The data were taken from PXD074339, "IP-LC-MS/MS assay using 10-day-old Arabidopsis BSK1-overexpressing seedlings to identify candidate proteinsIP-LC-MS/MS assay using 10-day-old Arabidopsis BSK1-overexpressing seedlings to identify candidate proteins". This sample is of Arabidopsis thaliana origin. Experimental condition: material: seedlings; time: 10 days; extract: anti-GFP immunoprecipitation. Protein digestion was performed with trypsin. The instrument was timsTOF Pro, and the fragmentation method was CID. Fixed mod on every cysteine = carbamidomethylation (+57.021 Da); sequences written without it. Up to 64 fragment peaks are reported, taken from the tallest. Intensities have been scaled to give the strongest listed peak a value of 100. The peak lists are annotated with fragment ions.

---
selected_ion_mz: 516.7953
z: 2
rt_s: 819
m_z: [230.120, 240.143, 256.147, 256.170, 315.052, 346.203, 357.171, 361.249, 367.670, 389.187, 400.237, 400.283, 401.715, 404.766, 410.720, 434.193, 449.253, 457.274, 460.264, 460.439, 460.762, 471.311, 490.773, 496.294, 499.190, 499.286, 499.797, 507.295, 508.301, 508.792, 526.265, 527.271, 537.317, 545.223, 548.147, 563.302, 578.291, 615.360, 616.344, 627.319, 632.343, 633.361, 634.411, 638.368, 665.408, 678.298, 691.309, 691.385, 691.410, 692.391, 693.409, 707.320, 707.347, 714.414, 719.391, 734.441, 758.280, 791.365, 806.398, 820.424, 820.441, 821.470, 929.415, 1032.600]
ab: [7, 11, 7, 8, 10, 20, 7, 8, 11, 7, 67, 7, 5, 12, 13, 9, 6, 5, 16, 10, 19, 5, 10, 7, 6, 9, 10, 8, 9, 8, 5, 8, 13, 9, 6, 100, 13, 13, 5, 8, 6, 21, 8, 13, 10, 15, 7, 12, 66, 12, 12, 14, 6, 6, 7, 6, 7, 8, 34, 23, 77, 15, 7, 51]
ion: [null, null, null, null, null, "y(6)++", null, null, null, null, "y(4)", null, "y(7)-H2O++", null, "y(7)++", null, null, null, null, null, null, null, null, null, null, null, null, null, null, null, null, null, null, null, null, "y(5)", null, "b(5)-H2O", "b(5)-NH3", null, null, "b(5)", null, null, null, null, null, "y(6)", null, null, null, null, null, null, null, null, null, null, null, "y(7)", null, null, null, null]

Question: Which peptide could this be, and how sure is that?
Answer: LVEKYPAGR, confident

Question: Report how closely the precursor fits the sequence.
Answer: The calculated value is m/z 516.7955, and the resulting error is -0.3 ppm.

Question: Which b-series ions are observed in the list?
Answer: b5.

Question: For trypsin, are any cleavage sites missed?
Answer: The number of missed sites is 1: after K4.

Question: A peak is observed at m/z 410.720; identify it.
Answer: What appears at m/z 410.720 is y(7)++, namely the last 7 residues (EKYPAGR), charge 2+.